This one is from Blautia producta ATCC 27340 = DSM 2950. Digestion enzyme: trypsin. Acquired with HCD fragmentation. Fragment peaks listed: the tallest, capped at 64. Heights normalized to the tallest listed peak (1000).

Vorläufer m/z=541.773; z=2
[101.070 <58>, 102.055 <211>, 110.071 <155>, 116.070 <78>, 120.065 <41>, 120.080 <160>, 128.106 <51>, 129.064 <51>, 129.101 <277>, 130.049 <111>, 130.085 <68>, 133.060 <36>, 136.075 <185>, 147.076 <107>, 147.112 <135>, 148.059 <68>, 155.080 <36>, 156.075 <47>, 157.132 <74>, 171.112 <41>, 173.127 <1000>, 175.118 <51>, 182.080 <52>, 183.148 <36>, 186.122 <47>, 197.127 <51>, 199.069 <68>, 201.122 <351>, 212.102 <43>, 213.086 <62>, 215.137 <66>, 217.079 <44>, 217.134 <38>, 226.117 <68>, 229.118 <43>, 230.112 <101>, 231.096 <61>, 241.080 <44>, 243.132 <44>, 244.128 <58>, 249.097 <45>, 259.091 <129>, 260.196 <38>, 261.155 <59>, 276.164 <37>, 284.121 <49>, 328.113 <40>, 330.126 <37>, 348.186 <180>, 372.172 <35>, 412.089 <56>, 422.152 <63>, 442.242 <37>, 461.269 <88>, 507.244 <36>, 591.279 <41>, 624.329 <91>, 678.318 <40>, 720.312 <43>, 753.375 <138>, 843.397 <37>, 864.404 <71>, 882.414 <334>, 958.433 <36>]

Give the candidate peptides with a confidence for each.
#1 SIEEYLSNK, probability 0.99

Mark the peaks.
102.055 is immonium E | 129.101 is y1-H2O | 130.085 is y1-NH3 | 136.075 is immonium Y | 147.112 is y1 | 173.127 is a2 | 201.122 is b2 | 215.137 is internal IE-CO | 231.096 is internal EE-CO | 241.080 is internal EE-H2O | 243.132 is internal IE | 244.128 is y2-NH3 | 259.091 is internal EE | 261.155 is y2 | 348.186 is y3 | 372.172 is internal IEE | 422.152 is internal EEY | 461.269 is y4 | 624.329 is y5 | 753.375 is y6 | 864.404 is y7-H2O | 882.414 is y7

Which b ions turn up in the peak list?
b2.

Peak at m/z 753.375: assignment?
m/z 753.375: y6, the last 6 residues (EYLSNK), charge 1+.